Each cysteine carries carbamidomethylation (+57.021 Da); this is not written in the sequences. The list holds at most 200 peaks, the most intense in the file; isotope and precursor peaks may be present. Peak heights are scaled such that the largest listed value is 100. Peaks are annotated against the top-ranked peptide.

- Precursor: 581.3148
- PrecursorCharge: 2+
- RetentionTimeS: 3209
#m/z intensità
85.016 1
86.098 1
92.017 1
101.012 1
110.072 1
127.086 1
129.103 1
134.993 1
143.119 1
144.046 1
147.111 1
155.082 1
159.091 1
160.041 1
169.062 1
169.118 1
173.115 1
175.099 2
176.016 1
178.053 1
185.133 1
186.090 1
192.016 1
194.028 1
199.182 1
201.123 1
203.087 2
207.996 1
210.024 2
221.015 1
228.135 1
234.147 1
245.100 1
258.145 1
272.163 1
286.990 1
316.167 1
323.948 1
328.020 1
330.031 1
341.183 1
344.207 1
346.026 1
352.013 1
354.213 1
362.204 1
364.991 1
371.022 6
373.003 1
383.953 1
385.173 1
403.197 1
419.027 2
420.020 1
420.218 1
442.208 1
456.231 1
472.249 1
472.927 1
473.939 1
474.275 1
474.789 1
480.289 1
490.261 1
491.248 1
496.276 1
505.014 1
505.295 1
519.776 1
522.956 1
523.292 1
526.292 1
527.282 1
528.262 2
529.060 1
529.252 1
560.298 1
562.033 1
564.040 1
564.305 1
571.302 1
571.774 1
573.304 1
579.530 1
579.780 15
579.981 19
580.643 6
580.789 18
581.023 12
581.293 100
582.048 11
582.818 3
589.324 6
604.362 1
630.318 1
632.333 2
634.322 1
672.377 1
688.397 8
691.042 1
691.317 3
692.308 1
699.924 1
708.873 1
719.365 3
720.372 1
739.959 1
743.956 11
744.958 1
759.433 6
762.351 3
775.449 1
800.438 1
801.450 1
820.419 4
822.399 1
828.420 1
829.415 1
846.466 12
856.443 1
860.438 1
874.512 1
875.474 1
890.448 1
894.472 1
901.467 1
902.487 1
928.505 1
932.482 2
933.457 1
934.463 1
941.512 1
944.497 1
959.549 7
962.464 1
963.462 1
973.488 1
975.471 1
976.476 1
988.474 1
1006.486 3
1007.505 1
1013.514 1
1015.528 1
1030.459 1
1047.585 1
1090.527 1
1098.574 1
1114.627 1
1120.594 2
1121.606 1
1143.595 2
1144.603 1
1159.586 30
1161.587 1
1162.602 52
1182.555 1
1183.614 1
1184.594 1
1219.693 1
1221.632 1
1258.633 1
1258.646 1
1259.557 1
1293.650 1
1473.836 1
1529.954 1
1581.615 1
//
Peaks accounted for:
147.111,y1
234.147,y2
362.204,y3
490.261,y4
589.324,y5
688.397,y6
759.433,y7
846.466,y8
959.549,y9
203.087,b2
316.167,b3
403.197,b4
573.304,b6
672.377,b7
800.438,b8
928.505,b9
1015.528,b10
129.103,y1-H2O
472.249,y4-H2O
456.231,b5-H2O
258.145,internal SAV
86.098,imm(L/I)
ID: AMLSAVVQQSK (99%)
PTMs: none; Molecular formula: C49H88N14O16S; Mass error: -6.3 ppm; Explained intensity: 12%; Bond coverage: 9 of 10; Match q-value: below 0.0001; Neutral mass: 1160.615 Da; Stretches of unproven order: A1-M2

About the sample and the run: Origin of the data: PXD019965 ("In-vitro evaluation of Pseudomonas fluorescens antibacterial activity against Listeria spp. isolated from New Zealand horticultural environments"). This sample is of Pseudomonas fluorescens origin. Pseudomonas fluorescens isolates from an apple packhouse that inhibit Listeria on solid media were profiled by whole-cell lysate proteomics to compare secretion system proteins, especially the type VI secretion system, among strains. Four strains were analysed. Cultures grown 24 h in BHI broth, pelleted; whole-cell lysates urea-denatured, cysteines alkylated with iodoacetamide, trypsin digested; nanoLC-MS/MS on TripleTOF 6600 with information-dependent acquisition, ProteinPilot search against UniProt P. fluorescens. Conditions of this sample: material: cells; medium: BHI broth; time: 24 h growth; extract: whole-cell lysate, tryptic digest. The sample was digested using trypsin. Mass spectrometer: TripleTOF 6600.